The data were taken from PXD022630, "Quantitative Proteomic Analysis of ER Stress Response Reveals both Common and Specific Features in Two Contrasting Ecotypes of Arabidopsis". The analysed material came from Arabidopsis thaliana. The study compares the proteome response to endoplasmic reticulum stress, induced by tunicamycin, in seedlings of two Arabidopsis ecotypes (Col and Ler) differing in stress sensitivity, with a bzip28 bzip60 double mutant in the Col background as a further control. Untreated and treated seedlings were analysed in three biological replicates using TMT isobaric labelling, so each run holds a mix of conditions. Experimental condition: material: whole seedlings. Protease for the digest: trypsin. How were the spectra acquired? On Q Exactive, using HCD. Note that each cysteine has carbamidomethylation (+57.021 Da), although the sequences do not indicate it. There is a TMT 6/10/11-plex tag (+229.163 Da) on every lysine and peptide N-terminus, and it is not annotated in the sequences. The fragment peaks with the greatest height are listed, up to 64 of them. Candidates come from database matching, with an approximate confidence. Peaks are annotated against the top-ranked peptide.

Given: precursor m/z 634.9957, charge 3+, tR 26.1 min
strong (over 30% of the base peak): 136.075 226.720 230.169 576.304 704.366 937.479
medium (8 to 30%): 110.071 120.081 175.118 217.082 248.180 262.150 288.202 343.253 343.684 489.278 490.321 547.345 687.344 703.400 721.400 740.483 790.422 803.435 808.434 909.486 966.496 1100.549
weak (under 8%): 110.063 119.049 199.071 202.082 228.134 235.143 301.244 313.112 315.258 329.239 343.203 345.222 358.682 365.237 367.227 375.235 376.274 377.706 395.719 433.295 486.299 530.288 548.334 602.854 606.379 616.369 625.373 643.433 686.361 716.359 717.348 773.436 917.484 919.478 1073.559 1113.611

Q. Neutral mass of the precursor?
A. Neutral mass = 3 × (m/z − 1.00728) = 1901.965 Da.

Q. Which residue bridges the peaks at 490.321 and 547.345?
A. The residue matching the gap of 57.024 is glycine (G), residue mass 57.021.

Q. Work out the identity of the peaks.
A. 120.081 [imm(F)], 136.075 [imm(Y)], 175.118 [y1], 199.071 [internal SE-H2O], 202.082 [internal SN], 217.082 [internal SE], 228.134 [internal VQ], 230.169 [intact tag], 262.150 [y2], 315.258 [a1], 343.253 [b1], 343.684 [y6-H2O^2], 375.235 [y3], 489.278 [y4], 490.321 [b2], 547.345 [b3], 576.304 [y5], 616.369 [b4-H2O], 686.361 [y6-H2O], 687.344 [y6-NH3], 703.400 [b5-H2O], 704.366 [y6], 721.400 [b5], 790.422 [b6-H2O], 803.435 [y7], 808.434 [b6], 909.486 [a7], 919.478 [b7-H2O], 937.479 [b7], 966.496 [y8], 1100.549 [b8]

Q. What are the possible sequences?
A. IFGSSSEYVQSNISR
Assignment confidence: almost certain